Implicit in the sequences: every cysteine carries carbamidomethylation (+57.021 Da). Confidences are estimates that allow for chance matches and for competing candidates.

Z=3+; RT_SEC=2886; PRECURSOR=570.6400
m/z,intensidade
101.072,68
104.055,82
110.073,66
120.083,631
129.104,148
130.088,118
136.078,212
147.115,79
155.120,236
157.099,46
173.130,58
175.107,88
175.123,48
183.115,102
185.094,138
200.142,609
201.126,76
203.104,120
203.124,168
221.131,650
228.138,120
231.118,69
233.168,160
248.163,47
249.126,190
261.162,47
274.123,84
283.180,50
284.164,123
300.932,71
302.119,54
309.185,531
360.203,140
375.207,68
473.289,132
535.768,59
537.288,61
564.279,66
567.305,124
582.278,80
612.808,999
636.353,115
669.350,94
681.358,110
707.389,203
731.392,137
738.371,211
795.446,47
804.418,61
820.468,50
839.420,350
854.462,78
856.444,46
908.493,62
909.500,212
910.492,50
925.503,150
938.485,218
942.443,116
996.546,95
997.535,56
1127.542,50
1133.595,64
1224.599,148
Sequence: TFVTQHAAFAYLANR [0.99]
Molecular formula: C79H116N22O21
Monoisotopic mass: 1708.8685 Da
Error: +17.3 ppm
Bond coverage: 10 of 14
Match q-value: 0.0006
Protein match: Metal ABC transporter substrate-binding protein (RAK27_03915, A0AAW9JWB4)
Protein positions: 204-218
Observed mass: 1708.898 Da
Ions assigned: {"y1": 175.123, "y3": 360.203, "y4": 473.289, "y5": 636.353, "y6": 707.389, "y7": 854.462, "y8": 925.503, "y9": 996.546, "y10": 1133.595, "y10++": 567.305, "y13++": 731.392, "b2": 249.126, "b8": 856.444, "b2-H2O": 231.118, "b8-NH3": 839.420, "a2": 221.131, "Q immonium": 101.072, "H immonium": 110.073, "F immonium": 120.083, "Y immonium": 136.078}

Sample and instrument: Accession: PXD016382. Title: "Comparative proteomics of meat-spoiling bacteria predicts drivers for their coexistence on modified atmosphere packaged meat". Conditions of this sample: material: bacterial cells; medium: meat simulation medium; time: exponential growth phase. Proteins were cut into peptides with trypsin. Instrument: Q Exactive HF-X, HCD.